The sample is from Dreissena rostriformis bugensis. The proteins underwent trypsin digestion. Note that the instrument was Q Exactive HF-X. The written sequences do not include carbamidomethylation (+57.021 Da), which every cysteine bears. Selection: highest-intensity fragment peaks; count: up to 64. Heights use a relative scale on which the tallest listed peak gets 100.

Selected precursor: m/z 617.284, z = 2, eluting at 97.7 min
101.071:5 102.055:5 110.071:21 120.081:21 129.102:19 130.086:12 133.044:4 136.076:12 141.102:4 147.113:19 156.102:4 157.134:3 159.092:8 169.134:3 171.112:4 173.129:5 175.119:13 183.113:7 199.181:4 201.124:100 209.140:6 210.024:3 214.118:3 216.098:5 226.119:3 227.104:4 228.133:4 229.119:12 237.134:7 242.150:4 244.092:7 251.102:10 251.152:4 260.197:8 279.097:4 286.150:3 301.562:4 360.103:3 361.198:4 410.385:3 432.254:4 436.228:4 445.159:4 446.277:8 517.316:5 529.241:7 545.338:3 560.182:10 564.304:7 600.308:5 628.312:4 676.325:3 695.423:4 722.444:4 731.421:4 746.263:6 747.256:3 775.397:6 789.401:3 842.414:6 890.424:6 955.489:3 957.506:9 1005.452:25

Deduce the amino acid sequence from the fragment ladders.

The precursor m/z of 617.284 at charge 2+ translates to a neutral mass of 1232.553 Da.

y series, read from the C-terminus, beginning at water plus a proton (19.018):
y1 147.113: +128.095 = K
y2 260.197: +113.084 = L/I
y3 446.277: +186.080 = W
y4 517.316: +71.039 = A
y6 775.397: +258.081 = maybe E + E
y7 890.424: +115.027 = D
y8 1005.452: +115.028 = D
Delta mass, final y ion to intact peptide (MH+): 228.11 = a gap consistent with D + L/I, or E + V, or M + P

Together the steps give (228.11 Da)DD(258.081 Da)AWLK, with each open stretch written as its mass. Any L could be I.

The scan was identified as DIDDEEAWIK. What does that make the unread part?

228.11: DI, 228.111 by calculation
258.081: EE, 258.085 by calculation
Calculated mass 1232.556 Da; observed 1232.553 Da.

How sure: 99%
Assigned peaks: 102.055 E immonium, 129.102 y1-H2O, 130.086 y1-NH3, 147.113 y1, 159.092 W immonium, 201.124 a2, 229.119 b2, 260.197 y2, 360.103 internal DDE, 445.159 internal DEEA, 446.277 y3, 517.316 y4, 775.397 y6, 890.424 y7, 1005.452 y8